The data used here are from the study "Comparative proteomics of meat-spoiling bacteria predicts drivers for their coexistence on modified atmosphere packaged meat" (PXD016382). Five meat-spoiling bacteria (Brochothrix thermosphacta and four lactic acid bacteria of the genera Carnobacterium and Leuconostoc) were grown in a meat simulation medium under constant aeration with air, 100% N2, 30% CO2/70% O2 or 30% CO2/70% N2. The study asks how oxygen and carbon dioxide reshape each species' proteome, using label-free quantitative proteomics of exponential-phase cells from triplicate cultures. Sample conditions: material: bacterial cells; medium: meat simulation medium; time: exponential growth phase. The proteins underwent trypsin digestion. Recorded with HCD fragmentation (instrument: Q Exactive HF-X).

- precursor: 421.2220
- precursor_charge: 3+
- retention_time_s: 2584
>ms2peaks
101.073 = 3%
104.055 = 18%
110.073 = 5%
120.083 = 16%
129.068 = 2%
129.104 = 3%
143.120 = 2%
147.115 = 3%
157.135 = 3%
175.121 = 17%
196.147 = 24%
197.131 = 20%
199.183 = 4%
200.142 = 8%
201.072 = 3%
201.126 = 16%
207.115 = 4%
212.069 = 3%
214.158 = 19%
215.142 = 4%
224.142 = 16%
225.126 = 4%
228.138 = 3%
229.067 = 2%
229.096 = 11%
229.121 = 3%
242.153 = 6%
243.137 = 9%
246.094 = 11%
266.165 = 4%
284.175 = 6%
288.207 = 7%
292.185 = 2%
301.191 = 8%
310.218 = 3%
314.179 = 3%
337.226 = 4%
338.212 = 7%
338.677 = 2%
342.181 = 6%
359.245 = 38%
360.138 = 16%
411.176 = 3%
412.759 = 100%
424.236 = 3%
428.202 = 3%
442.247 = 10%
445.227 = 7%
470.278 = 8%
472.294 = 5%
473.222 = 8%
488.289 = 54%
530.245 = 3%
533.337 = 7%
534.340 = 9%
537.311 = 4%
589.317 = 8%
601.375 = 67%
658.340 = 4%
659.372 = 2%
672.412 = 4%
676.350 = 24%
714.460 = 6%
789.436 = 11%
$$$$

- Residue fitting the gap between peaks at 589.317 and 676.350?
  The gap amounts to 87.033; the matching residue is serine (S) at residue mass 87.032.

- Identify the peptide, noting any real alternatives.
  MNNIISFGTHK
Confidence: secure, 99%

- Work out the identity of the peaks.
  M immonium (104.055) | H immonium (110.073) | F immonium (120.083) | y1-H2O+ (129.104) | y1+ (147.115) | b2-NH3+ (229.067) | b2+ (246.094) | y2-H2O+ (266.165) | y2+ (284.175) | y6++ (338.677) | int NNI (342.181) | b3+ (360.138) | y4-H2O+ (424.236) | y4+ (442.247) | a4+ (445.227) | b4+ (473.222) | y5+ (589.317) | y6-H2O+ (658.340) | y6+ (676.350) | y7+ (789.436)

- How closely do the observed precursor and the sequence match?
  That is an error of +12.4 ppm, since the calculated m/z is 421.2168.

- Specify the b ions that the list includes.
  b2, b3 and b4.